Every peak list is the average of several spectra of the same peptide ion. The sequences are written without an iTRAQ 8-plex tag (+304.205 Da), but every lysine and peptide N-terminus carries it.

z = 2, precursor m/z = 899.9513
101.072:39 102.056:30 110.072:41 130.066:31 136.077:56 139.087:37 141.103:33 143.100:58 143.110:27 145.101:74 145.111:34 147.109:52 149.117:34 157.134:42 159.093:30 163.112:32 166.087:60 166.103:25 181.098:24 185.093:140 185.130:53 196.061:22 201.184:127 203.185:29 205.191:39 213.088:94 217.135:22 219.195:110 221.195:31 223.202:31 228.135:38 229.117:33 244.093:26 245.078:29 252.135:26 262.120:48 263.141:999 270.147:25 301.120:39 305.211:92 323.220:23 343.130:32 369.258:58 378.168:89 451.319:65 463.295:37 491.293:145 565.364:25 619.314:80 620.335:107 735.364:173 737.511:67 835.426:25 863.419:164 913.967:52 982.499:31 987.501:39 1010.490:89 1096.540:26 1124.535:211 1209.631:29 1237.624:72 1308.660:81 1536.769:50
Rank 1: WEDQFNLALDPF
Reliability: very strong, 99%
Chemical formula: C78[13C]7H119N18[15N]O24
Share of listed intensity explained: 67%
From protein: Phosphomethylpyrimidine synthase (thiC, P30136)
Marked peaks: 101.072: Q immonium, 102.056: E immonium, 157.134: int LA-CO, 159.093: W immonium, 166.087: y(1)+, 185.093: int DP-CO, 185.130: int LA, 213.088: int DP, 228.135: int NL, 229.117: int LD, 244.093: int DQ, 245.078: int ED, 262.120: int FN, 263.141: y(2)+, 305.211: tag ion, 378.168: y(3)+, 463.295: a(1)+, 491.293: b(1)+, 620.335: b(2)+, 735.364: b(3)+, 835.426: a(4)+, 863.419: b(4)+, 982.499: a(5)+, 1010.490: b(5)+, 1096.540: a(6)+, 1124.535: b(6)+, 1209.631: a(7)+, 1237.624: b(7)+, 1308.660: b(8)+, 1536.769: b(10)+

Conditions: Sample source (organism): Escherichia coli. The experiment used HCD for fragmentation.